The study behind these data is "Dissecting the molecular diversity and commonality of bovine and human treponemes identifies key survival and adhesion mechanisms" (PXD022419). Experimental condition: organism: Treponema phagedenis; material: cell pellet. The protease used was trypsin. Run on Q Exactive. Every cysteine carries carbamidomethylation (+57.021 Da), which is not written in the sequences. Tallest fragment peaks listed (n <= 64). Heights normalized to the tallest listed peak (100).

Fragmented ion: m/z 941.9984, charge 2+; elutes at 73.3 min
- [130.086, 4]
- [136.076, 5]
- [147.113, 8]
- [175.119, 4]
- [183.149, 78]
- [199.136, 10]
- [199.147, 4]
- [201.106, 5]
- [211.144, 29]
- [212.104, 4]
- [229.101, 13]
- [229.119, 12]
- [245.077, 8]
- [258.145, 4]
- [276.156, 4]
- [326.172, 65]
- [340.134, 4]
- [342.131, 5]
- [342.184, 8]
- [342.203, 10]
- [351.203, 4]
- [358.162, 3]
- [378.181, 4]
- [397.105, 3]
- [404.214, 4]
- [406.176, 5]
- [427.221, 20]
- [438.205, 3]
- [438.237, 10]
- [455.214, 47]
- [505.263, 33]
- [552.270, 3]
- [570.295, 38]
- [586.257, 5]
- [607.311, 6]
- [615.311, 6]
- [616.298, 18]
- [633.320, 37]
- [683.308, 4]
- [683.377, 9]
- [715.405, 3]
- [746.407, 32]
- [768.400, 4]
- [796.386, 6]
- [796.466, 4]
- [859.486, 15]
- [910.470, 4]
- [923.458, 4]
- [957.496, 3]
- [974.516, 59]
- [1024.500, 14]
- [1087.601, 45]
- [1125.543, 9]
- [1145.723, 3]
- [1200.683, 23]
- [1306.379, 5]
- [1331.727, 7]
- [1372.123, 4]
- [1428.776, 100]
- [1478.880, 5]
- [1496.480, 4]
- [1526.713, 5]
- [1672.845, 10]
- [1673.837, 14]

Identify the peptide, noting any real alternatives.
PIDEPMLLDIIQTQEK
Match confidence: 99%
Could also be: none found

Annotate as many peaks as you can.
y1 = 147.113 | y2 = 276.156 | y3 = 404.214 | y4 = 505.263 | y5 = 633.320 | y6 = 746.407 | y7 = 859.486 | y8 = 974.516 | y9 = 1087.601 | y10 = 1200.683 | y11 = 1331.727 | y12 = 1428.776 | y14 = 1672.845 | b2 = 211.144 | b3 = 326.172 | b4 = 455.214 | b5 = 552.270 | b6 = 683.308 | b7 = 796.386 | b9 = 1024.500 | y1-NH3 = 130.086 | y2-H2O = 258.145 | y5-H2O = 615.311 | y5-NH3 = 616.298 | y8-NH3 = 957.496 | a2 = 183.149 | a4 = 427.221 | a7 = 768.400 | int. PM-CO = 201.106 | int. PM = 229.101 | int. ID = 229.119 | int. DE = 245.077 | int. DEP = 342.131 | int. PML = 342.184 | int. LLD = 342.203 | int. IDE = 358.162 | int. PMLLD = 570.295 | int. PMLLDI = 683.377 | y14+i = 1673.837

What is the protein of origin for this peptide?
Phenylalanine--tRNA ligase beta subunit (pheT, A0A0B7GSH2, Treponema phagedenis), residues 146 to 161.